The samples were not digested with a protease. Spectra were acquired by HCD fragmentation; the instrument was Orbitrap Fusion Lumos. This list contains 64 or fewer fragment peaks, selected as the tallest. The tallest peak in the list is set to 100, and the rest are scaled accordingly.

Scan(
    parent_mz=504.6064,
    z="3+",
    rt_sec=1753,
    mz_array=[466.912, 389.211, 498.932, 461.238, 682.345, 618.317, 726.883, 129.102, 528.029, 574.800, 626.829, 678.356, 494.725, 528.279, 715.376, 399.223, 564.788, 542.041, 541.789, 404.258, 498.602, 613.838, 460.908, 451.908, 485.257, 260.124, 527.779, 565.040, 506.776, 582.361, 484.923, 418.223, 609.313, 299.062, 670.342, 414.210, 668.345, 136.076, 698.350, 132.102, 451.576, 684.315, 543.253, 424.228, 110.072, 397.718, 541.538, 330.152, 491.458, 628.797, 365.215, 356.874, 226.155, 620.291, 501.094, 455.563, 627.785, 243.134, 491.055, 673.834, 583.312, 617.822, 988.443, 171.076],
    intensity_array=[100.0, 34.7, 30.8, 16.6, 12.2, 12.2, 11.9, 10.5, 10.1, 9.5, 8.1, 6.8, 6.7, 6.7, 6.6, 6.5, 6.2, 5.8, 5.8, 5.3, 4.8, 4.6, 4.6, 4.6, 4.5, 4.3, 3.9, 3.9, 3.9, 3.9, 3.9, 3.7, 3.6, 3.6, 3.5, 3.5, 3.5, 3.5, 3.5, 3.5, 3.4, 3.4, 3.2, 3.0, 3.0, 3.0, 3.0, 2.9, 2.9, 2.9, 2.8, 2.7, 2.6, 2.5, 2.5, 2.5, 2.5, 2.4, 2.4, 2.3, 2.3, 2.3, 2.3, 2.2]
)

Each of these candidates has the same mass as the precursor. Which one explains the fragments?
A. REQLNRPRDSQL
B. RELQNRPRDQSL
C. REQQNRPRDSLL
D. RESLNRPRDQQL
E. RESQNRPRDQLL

A, that is, REQLNRPRDSQL. b and y ions with a match: 9 for A, 7 for B, 4 for C, 4 for D and 3 for E.

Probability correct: 99%
Identified fragments:
ion	m/z
y(1)	132.102
y(2)-NH3	243.134
b(6) 2+	399.223
b(3)	414.210
prec-H2O 3+	498.602
prec-NH3 3+	498.932
b(9)-NH3 2+	574.800
b(9) 2+	583.312
y(10) 2+	613.838
b(10)-H2O 2+	617.822
y(5)	618.317
b(10) 2+	626.829
y(11) 2+	678.356
b(11)-NH3 2+	682.345
y(6)-NH3	698.350
y(6)	715.376